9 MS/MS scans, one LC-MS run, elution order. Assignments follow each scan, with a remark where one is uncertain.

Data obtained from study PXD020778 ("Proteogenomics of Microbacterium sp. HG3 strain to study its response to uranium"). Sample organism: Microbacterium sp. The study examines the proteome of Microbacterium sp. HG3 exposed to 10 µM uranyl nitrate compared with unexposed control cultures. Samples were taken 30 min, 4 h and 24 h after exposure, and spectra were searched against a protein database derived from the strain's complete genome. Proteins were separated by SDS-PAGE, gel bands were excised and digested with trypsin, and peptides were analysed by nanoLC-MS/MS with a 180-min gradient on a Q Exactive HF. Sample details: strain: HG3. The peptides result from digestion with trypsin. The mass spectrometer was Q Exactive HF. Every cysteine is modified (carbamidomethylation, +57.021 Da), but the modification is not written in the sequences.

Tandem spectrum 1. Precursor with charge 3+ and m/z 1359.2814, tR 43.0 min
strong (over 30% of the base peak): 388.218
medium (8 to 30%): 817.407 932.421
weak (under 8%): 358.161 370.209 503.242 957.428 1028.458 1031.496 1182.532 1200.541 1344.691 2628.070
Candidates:
- AAIEDSESATATAPADSSPRQDDDAEEAEIVDEGKDPGSK selected as M+1 - 0.60
Peak assignments: 388.218 y4, 932.421 y9, 817.407 y8, 1031.496 y10, 1200.541 y22²⁺, 1028.458 b11-H2O, 503.242 y5, 957.428 b10-H2O, 370.209 y4-H2O, 358.161 int(IED)

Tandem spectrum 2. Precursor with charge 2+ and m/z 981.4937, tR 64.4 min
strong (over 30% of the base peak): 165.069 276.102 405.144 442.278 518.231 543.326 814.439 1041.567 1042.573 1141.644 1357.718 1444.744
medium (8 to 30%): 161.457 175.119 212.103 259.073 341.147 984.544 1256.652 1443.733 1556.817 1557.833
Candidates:
- M(ox)QELSTDVGGIAAETPGIR selected as M+1 - 0.99
Peak assignments: 1444.744 y15 M+1, 276.102 b2, 1042.573 y11 M+1, 405.144 b3, 1041.567 y11, 442.278 y4, 814.439 y8, 543.326 y5, 518.231 b4, 259.073 b2-NH3, 341.147 b3-CH4SO, 1557.833 y16 M+1, 175.119 y1, 1443.733 y15, 1556.817 y16, 212.103 b2-CH4SO, 984.544 y10

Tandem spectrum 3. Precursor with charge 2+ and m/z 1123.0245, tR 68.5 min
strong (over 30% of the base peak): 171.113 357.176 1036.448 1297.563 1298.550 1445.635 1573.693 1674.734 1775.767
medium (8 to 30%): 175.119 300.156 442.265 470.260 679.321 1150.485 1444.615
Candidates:
- AVEGITTGAFFN(deam)GGQDCTAATR - 0.50
- AVEGITTGAFFNGGQDCTAATR selected as M+1 - 0.40
Either deamidation, or the instrument picked a heavier isotope.
Peak assignments under the best match: 1573.693 y15, 171.113 b2, 1445.635 y13, 1775.767 y17, 357.176 b4, 1674.734 y16, 1298.550 y12, 1036.448 y10, 442.265 a5, 175.119 y1, 679.321 y6, 470.260 b5, 300.156 b3

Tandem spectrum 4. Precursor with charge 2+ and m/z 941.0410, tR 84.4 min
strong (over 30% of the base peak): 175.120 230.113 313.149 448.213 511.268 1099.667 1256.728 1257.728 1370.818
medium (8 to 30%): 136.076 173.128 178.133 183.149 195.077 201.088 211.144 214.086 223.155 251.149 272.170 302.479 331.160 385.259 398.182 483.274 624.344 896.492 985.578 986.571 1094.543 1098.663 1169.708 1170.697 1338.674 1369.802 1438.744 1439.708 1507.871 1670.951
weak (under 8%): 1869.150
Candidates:
- LPYHLSALTQAAAIAALR selected as M+1 - 0.90
Peak assignments: 1257.728 y13 M+1, 1256.728 y13, 175.120 y1, 1370.818 y14 M+1, 511.268 b4, 1099.667 y11 M+1, 1369.802 y14, 985.578 y10, 398.182 int(PYH), 1098.663 y11, 136.076 imm Y, 211.144 b2, 624.344 b5, 183.149 a2, 483.274 a4, 1169.708 y12

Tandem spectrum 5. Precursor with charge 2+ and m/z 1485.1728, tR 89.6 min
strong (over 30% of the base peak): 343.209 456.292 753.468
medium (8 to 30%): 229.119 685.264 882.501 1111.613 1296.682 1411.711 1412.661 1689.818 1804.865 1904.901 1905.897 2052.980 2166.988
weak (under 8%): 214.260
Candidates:
- DIEEDTVDFTDNYDGQTQEPTVLPAR selected as M+1 - 0.85
Source protein: DNA gyrase subunit A (gyrA, A0ACD4B600)
Protein positions: 145-170
Peak assignments: 343.209 y3, 456.292 y4, 753.468 y7, 1296.682 y12, 1111.613 y10, 1411.711 y13, 882.501 y8, 1905.897 y17 M+1, 2166.988 y19, 1904.901 y17, 685.264 b6-H2O, 229.119 b2

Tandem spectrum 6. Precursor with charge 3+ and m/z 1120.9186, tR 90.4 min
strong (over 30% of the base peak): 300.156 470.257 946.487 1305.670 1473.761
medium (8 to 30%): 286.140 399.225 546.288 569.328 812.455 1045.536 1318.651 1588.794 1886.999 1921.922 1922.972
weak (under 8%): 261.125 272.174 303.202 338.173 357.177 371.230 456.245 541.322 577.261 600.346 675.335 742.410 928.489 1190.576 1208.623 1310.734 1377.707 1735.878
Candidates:
- AIDVAVKDATLAAAKGEFDPAPYVGTLENEGVK selected as M+1 - 0.99
Peak assignments: 1473.761 y14, 1305.670 y12, 300.156 b3, 470.257 b5, 946.487 y9, 399.225 b4, 569.328 b6, 812.455 b8, 1588.794 y15, 1921.922 y18, 1886.999 b19, 546.288 y5, 286.140 int(DVA), 1045.536 y10, 675.335 y6, 371.230 a4, 357.177 int(LEN), 1735.878 y16, 261.125 int(PY), 1310.734 b14, 1208.623 y11, 928.489 y9-H2O, 338.173 y6²⁺, 303.202 y3

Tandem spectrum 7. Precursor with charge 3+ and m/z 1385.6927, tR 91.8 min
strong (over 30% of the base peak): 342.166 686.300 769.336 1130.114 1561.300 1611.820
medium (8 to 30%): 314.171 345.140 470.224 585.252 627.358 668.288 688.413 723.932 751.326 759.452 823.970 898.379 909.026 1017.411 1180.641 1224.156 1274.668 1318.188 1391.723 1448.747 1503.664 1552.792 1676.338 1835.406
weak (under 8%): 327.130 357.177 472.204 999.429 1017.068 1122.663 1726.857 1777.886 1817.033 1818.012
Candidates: not identified

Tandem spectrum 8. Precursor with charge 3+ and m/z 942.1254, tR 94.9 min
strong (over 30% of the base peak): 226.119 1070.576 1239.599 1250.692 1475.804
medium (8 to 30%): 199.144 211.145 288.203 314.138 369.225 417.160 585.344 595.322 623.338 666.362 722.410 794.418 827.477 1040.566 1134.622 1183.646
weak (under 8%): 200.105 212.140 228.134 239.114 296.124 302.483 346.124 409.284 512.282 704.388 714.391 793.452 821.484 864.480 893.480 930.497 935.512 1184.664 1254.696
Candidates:
- GGPPEGWTGSDVNEWAIGWIEPGKQR selected as M+1 - 0.60
Peak assignments: 1070.576 y9, 585.344 y5, 1183.646 y10, 827.477 y7, 714.391 y6, 1254.696 y11

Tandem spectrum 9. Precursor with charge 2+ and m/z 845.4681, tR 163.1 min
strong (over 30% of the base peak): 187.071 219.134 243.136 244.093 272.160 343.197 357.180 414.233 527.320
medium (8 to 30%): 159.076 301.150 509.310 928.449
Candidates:
- SAIAALVTELLEAGELS selected as M+3 - 0.90
Peak assignments: 414.233 b5, 272.160 b3, 527.320 b6, 219.134 y2, 187.071 int(GE), 343.197 b4, 159.076 b2, 509.310 b6-H2O